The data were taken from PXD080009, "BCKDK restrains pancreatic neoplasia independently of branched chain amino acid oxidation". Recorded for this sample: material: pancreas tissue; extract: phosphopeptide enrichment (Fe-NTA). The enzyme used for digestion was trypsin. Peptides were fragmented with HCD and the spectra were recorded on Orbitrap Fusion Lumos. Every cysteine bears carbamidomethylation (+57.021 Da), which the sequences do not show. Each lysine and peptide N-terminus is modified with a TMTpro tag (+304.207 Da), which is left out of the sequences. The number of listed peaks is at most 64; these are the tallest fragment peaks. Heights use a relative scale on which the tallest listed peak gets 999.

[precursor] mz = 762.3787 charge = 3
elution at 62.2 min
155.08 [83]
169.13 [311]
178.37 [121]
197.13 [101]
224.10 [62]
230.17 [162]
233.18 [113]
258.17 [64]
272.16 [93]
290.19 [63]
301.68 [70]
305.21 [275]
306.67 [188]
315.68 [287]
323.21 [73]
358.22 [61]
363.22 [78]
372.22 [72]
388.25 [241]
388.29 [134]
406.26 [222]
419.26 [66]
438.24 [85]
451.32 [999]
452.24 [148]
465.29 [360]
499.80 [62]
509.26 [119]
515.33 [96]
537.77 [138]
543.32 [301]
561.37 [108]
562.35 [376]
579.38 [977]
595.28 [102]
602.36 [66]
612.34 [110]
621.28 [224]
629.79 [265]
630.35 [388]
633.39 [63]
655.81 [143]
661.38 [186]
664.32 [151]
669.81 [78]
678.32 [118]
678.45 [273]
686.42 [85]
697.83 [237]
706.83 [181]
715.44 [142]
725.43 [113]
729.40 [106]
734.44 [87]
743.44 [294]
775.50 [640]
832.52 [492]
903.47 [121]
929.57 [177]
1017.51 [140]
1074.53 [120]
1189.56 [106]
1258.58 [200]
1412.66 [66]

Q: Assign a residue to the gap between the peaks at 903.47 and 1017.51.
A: The difference is 114.04, which corresponds to asparagine (N), residue mass 114.04.

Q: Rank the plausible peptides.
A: THSLCNGDS[+79.9663]PGPVQK (prob. 0.99)

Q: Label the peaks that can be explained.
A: 155.08 = int PG, 169.13 = int PV-CO, 197.13 = int PV, 272.16 = b2^2, 290.19 = y2^2, 305.21 = cleaved tag, 306.67 = b3-H2O^2, 315.68 = b3^2, 363.22 = b4-H2O^2, 372.22 = b4^2, 388.25 = y4^2, 406.26 = b1, 451.32 = y1, 452.24 = b5^2, 465.29 = y6^2, 499.80 = y7-H3PO4^2, 509.26 = b6^2, 515.33 = a2, 537.77 = b7^2, 543.32 = b2, 561.37 = y2-H2O, 562.35 = y2-NH3, 579.38 = y2, 595.28 = b8^2, 602.36 = a3, 612.34 = b3-H2O, 629.79 = b9-H3PO4^2, 630.35 = b3, 678.32 = b10-H3PO4^2, 678.45 = y3, 706.83 = b11-H3PO4^2, 715.44 = a4, 725.43 = b4-H2O, 743.44 = b4, 775.50 = y4, 832.52 = y5, 903.47 = b5, 929.57 = y6, 1017.51 = b6, 1074.53 = b7, 1189.56 = b8, 1258.58 = b9-H3PO4, 1412.66 = b11-H3PO4